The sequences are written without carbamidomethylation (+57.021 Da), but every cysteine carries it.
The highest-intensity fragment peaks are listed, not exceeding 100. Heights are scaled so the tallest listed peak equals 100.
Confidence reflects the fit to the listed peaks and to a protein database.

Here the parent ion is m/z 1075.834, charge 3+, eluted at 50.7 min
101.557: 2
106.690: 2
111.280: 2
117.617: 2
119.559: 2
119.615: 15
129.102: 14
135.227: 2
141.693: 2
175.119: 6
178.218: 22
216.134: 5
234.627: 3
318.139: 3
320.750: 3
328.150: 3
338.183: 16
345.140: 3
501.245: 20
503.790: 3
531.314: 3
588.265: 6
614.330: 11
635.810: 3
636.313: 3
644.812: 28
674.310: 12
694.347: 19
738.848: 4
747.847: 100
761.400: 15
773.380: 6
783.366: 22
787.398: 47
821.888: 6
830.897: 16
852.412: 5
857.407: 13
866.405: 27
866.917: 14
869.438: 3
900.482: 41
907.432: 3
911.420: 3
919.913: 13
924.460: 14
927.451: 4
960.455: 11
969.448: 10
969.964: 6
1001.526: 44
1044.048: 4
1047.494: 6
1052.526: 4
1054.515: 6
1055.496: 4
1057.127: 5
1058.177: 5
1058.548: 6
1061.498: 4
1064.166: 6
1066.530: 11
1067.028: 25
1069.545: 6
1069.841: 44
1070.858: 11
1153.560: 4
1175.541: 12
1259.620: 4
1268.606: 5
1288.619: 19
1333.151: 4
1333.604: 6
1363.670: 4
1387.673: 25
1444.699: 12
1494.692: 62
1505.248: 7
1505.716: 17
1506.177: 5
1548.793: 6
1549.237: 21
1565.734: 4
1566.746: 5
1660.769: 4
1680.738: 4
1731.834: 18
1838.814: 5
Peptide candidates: {"YQVSLHCTWLVGTDAPEDTQYFLYYR": 0.99}
Modified residues: only the fixed ones; Molecular formula: C149H209N35O44S; Calculated monoisotopic mass: 3224.4913 Da; Bond coverage: 16 of 25; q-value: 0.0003; Specificity: one end was not made by the enzyme
Peak annotations: y(1) 175.119, y(2) 338.183, int. DTQ 345.140, y(3) 501.245, b(9)++ 588.265, y(4) 614.330, b(10)-H2O++ 635.810, b(10)-H2O++ M+1 636.313, b(10)++ 644.812, b(11)++ 694.347, y(11)-H2O++ 738.848, y(11)++ 747.847, y(5) 761.400, b(13)++ 773.380, y(12)++ 783.366, b(14)-H2O++ 821.888, b(14)++ 830.897, b(15)-H2O++ 857.407, b(15)++ 866.405, b(15)++ M+1 866.917, y(6)-NH3 907.432, y(15)-NH3++ 911.420, y(15)++ 919.913, y(6) 924.460, y(16)-H2O++ 960.455, y(16)++ 969.448, y(16)++ M+1 969.964, y(7) 1052.526, parent-H2O+++ 1069.841, y(8) 1153.560, b(9) 1175.541, y(9) 1268.606, b(10) 1288.619, b(11) 1387.673, b(12) 1444.699, y(11) 1494.692, y(12) 1565.734, y(12) M+1 1566.746, b(14) 1660.769, y(13) 1680.738, b(15) 1731.834, y(15) 1838.814

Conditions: Instrument used: Orbitrap Fusion ETD. Fragmentation used: HCD. These are synthetic peptides, not a digest.